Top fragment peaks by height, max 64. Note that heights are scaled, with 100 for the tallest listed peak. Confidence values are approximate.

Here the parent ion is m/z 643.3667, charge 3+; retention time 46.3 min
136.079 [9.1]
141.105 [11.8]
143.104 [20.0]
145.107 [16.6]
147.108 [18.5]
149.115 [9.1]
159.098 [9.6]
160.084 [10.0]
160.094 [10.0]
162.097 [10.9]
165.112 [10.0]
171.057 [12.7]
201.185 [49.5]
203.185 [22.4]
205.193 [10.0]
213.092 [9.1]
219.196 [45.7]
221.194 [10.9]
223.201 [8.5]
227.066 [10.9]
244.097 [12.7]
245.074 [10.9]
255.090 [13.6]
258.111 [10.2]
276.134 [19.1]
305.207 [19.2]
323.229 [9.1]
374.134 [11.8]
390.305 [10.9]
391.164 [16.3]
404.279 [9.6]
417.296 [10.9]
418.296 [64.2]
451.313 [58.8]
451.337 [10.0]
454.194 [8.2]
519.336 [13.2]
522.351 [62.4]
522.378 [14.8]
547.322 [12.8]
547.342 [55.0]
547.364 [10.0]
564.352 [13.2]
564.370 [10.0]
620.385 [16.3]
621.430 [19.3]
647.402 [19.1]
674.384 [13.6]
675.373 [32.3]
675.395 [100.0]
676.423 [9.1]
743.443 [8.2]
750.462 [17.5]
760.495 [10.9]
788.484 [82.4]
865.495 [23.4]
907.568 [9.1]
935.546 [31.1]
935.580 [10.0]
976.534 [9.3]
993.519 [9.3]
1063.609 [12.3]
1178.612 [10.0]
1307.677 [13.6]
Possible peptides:
1. (+304.21)-LEQLFQDEVAK(+304.21)	99%
Mods: an iTRAQ 8-plex tag on the N-terminus and an iTRAQ 8-plex tag on K11 | Monoisotopic mass: 1927.0876 Da | Intensity explained: 51% | Backbone bonds with an ion: 10 of 10 | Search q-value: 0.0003 | From protein: Plectin (Plec, Q9QXS1) | Observed mass: 1927.078 Da | Order not fixed by the main ion series: none
Annotated peaks: int. DE-H2O (227.066); int. DE (245.074); int. FQ (276.134); a1 (390.305); b1 (418.296); y1 (451.313); a2 (519.336); y2 (522.351); b2 (547.342); y3 (621.430); a3 (647.402); b3 (675.395); y4 (750.462); b4 (788.484); y5 (865.495); b5 (935.546); y6-NH3 (976.534); b6 (1063.609); b7 (1178.612); b8 (1307.677)

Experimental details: The sample was obtained from Mus musculus. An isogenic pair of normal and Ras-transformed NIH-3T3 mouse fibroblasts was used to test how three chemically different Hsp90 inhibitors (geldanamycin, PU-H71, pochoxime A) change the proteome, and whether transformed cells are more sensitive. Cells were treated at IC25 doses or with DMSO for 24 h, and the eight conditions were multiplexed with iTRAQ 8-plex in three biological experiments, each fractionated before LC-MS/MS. Experimental condition: material: cultured fibroblast cells; time: 24 h treatment; medium: DMEM with 10% fetal bovine serum; mixed in run: normal NIH-3T3 and Ras-transformed NIH-3T3 cells treated with vehicle (DMSO), geldanamycin, PU-H71 or pochoxime A. Proteins were proteolysed with trypsin. The mass spectrometer used for acquisition was TripleTOF 5600.